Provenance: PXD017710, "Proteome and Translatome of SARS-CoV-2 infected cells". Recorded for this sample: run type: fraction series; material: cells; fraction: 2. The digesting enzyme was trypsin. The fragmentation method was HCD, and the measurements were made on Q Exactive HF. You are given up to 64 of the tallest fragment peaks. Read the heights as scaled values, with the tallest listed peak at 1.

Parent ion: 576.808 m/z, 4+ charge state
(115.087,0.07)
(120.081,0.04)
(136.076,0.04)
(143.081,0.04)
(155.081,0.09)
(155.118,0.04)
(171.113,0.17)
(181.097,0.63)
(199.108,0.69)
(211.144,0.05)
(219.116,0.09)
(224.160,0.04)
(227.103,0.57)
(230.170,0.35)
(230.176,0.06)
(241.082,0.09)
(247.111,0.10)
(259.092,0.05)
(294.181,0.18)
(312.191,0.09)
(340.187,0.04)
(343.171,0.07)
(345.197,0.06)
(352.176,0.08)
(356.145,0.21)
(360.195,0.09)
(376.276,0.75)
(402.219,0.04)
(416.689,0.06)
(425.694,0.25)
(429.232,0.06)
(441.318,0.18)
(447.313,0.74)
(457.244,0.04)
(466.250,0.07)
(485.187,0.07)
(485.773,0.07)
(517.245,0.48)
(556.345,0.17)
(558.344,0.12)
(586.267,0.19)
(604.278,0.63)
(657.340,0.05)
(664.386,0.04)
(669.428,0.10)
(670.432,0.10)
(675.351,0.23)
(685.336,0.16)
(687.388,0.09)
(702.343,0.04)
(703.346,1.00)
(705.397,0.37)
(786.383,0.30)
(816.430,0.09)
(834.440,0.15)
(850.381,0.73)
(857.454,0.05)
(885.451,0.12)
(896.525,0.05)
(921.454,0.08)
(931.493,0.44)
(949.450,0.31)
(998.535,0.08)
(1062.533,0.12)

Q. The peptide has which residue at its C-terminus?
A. K, lysine.

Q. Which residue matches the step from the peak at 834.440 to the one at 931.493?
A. Observed difference: 97.053. Matching residue: proline (P). Residue mass: 97.053.

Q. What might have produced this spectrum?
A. (tmt)-DGDSVM(ox)VLPTIPEEEAK(tmt)
Confidence: high, 99%

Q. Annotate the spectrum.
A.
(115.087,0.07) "?"
(120.081,0.04) "?"
(136.076,0.04) "?"
(143.081,0.04) "?"
(155.081,0.09) "?"
(155.118,0.04) "?"
(171.113,0.17) "internal PT-CO"
(181.097,0.63) "internal PT-H2O"
(199.108,0.69) "internal PT"
(211.144,0.05) "internal LP"
(219.116,0.09) "internal VM(ox)-CO"
(224.160,0.04) "y2++"
(227.103,0.57) "internal PE"
(230.170,0.35) "tag ion"
(230.176,0.06) "?"
(241.082,0.09) "internal EE-H2O"
(247.111,0.10) "internal VM(ox)"
(259.092,0.05) "internal EE"
(294.181,0.18) "internal LPT-H2O"
(312.191,0.09) "internal LPT"
(340.187,0.04) "internal IPE"
(343.171,0.07) "?"
(345.197,0.06) "b1"
(352.176,0.08) "?"
(356.145,0.21) "internal PEE"
(360.195,0.09) "internal M(ox)VL"
(376.276,0.75) "y1"
(402.219,0.04) "b2"
(416.689,0.06) "?"
(425.694,0.25) "?"
(429.232,0.06) "?"
(441.318,0.18) "?"
(447.313,0.74) "y2"
(457.244,0.04) "y6-H2O++"
(466.250,0.07) "y6++"
(485.187,0.07) "internal PEEE"
(485.773,0.07) "?"
(517.245,0.48) "b3"
(556.345,0.17) "?"
(558.344,0.12) "y3-H2O"
(586.267,0.19) "b4-H2O"
(604.278,0.63) "b4"
(657.340,0.05) "?"
(664.386,0.04) "?"
(669.428,0.10) "?"
(670.432,0.10) "?"
(675.351,0.23) "a5"
(685.336,0.16) "b5-H2O"
(687.388,0.09) "y4-H2O"
(702.343,0.04) "?"
(703.346,1.00) "b5"
(705.397,0.37) "y4"
(786.383,0.30) "b6-CH4SO"
(816.430,0.09) "y5-H2O"
(834.440,0.15) "y5"
(850.381,0.73) "b6"
(857.454,0.05) "?"
(885.451,0.12) "b7-CH4SO"
(896.525,0.05) "?"
(921.454,0.08) "a7"
(931.493,0.44) "y6"
(949.450,0.31) "b7"
(998.535,0.08) "b8-CH4SO"
(1062.533,0.12) "b8"